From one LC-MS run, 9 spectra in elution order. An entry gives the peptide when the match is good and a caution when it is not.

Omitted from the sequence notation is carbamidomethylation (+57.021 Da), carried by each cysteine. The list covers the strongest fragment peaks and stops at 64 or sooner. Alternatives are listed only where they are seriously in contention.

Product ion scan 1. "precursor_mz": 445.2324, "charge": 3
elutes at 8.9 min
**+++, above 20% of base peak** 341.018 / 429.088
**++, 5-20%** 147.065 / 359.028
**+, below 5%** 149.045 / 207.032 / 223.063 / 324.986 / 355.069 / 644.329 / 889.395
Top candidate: VLKDESEAGMVR - toss-up
Annotation:
| m/z | ion |
|---|---|
| 644.329 | y6-H2O |

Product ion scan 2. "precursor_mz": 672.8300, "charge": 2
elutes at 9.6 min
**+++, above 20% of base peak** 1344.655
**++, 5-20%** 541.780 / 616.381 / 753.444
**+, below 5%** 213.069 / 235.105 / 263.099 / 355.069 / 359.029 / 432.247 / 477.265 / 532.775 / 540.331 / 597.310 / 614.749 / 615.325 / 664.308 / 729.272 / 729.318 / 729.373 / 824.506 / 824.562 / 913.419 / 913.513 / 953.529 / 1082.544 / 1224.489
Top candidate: DFEEAHALKER - near certain
Annotation:
| m/z | ion |
|---|---|
| 235.105 | a2 |
| 263.099 | b2 |
| 477.265 | y8++ |
| 532.775 | y9-H2O++ |
| 541.780 | y9++ |
| 615.325 | y10++ |
| 616.381 | y5 |
| 664.308 | parent-NH3++ |
| 729.272 | b6 |
| 753.444 | y6 |
| 913.419 | b8 |
| 953.529 | y8 |
| 1082.544 | y9 |
| 1344.655 | parent |

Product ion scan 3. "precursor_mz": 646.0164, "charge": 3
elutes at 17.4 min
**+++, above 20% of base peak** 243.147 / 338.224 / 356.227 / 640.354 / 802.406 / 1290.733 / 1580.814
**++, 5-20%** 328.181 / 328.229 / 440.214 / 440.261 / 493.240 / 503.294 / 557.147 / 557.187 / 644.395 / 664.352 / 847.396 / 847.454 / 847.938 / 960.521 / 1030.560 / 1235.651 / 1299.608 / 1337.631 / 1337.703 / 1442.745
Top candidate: NKIPFTTDKNILSSTEK - very likely
Annotation:
| m/z | ion |
|---|---|
| 243.147 | b2 |
| 328.229 | a3 |
| 338.224 | b3-H2O |
| 356.227 | b3 |
| 664.352 | y6 |
| 847.454 | y15++ |
| 1235.651 | y11 |
| 1580.814 | y14 |

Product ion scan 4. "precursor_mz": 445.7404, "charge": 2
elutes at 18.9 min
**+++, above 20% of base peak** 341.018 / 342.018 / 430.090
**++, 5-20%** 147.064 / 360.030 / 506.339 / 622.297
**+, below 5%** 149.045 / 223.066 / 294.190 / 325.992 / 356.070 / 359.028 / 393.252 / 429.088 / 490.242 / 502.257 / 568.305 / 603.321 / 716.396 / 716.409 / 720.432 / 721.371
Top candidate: SSLIWER - very likely
Annotation:
| m/z | ion |
|---|---|
| 490.242 | y3 |
| 603.321 | y4 |
| 716.409 | y5 |

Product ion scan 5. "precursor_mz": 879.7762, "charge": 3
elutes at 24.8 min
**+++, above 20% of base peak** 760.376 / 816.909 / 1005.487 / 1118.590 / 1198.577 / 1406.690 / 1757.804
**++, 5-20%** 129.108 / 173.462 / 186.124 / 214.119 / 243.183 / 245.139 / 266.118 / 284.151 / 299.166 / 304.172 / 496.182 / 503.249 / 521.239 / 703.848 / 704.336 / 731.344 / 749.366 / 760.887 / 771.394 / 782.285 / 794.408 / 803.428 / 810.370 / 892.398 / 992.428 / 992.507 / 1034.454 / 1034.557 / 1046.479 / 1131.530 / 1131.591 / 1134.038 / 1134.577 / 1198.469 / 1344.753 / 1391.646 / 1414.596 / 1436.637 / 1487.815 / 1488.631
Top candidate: IKEWVDAHSPGDAIIPVSVSMEEK - very likely
Annotation:
| m/z | ion |
|---|---|
| 503.249 | y9++ |
| 703.848 | b13++ |
| 704.336 | y6-H2O |
| 760.376 | b14++ |
| 771.394 | b6 |
| 816.909 | b15++ |
| 1005.487 | y9 |
| 1118.590 | y10 |
| 1134.038 | y21++ |
| 1198.577 | y22++ |
| 1406.690 | b13 |

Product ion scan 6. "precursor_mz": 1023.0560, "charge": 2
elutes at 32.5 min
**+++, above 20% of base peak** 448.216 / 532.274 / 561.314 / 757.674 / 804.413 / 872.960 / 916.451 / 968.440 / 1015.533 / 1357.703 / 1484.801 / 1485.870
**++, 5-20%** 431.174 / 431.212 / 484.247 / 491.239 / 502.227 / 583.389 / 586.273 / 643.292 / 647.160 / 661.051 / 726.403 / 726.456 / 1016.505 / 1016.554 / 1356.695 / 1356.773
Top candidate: SVNFIKDLLVNAQANAEAK - very likely
Annotation:
| m/z | ion |
|---|---|
| 448.216 | b4 |
| 532.274 | y5 |
| 561.314 | b5 |
| 586.273 | y6-NH3 |
| 804.413 | b7 |
| 916.451 | y9 |
| 1015.533 | y10 |
| 1356.695 | y13 |
| 1484.801 | y14 |

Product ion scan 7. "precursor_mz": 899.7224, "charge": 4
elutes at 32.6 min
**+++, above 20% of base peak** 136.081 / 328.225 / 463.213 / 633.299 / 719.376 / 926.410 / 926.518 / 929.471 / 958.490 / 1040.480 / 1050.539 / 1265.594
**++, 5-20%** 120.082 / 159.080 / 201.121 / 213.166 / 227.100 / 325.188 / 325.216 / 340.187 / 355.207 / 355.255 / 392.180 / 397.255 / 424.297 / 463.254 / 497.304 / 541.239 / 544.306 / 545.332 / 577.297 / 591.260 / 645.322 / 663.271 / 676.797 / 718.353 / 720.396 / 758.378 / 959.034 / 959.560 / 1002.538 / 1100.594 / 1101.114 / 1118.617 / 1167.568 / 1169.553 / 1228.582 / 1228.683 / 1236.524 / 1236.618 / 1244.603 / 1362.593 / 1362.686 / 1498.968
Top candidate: LLTIIKDDKAIDYEGVESLTIPELYTACQQR - toss-up
Annotation:
| m/z | ion |
|---|---|
| 328.225 | b3 |
| 340.187 | internal-IPE |
| 392.180 | internal-IDY |
| 591.260 | y4 |
| 633.299 | y10++ |
| 926.410 | y7 |
| 959.034 | b17++ |
| 1002.538 | b18++ |
| 1050.539 | b19-NH3++ |
| 1100.594 | b20-H2O++ |
| 1265.594 | y10 |

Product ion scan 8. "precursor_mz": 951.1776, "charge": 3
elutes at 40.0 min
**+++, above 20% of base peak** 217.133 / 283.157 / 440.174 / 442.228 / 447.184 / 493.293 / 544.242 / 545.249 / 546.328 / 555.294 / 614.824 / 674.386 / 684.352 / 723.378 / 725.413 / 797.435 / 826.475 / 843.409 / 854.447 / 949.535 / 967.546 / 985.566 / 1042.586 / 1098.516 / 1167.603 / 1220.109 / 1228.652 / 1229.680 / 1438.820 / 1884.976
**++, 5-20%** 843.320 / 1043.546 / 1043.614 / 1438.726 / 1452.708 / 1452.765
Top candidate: GGVDIIELGIPFSDPIADGPTIQIANTK - very likely
Annotation:
| m/z | ion |
|---|---|
| 442.228 | b5 |
| 447.184 | internal-PFSD |
| 493.293 | y9++ |
| 544.242 | internal-PFSDP |
| 546.328 | y5 |
| 614.824 | y12++ |
| 674.386 | y6 |
| 684.352 | b7 |
| 797.435 | b8 |
| 854.447 | b9 |
| 949.535 | b10-H2O |
| 967.546 | b10 |
| 985.566 | y9 |
| 1042.586 | y10 |
| 1228.652 | y12 |
| 1884.976 | y18 |

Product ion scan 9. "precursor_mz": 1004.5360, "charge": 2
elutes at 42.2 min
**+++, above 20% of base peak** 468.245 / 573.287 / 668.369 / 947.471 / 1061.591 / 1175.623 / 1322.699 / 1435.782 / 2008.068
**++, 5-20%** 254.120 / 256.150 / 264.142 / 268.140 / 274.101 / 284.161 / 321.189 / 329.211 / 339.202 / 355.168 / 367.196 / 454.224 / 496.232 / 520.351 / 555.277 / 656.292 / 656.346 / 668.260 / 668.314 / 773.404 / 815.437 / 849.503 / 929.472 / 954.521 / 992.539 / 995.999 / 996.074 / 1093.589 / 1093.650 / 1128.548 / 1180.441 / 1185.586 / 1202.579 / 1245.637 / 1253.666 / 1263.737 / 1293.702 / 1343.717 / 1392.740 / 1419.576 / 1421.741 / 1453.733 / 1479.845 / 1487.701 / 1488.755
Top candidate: TPSSISIFNPDTLDLIFK - very likely
Annotation:
| m/z | ion |
|---|---|
| 355.168 | b4-H2O |
| 468.245 | b5-H2O |
| 520.351 | y4 |
| 555.277 | b6-H2O |
| 573.287 | b6 |
| 668.369 | b7-H2O |
| 815.437 | b8-H2O |
| 849.503 | y7 |
| 929.472 | b9-H2O |
| 947.471 | b9 |
| 1061.591 | y9 |
| 1175.623 | y10 |
| 1322.699 | y11 |
| 1435.782 | y12 |
| 2008.068 | parent |

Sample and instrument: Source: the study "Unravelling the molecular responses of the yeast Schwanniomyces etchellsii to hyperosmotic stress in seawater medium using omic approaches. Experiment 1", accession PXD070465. Schwanniomyces etchellsii was grown in freshwater-based (YPD) or seawater-based (SW-YPD) medium and sampled at different growth stages. Proteomes were compared to find molecular features behind its halotolerance. Recorded for this sample: organism: Schwanniomyces etchellsii; strain: CECT 11406; material: yeast cells. The proteins underwent trypsin digestion. The experiment used TripleTOF 6600+ as its mass spectrometer.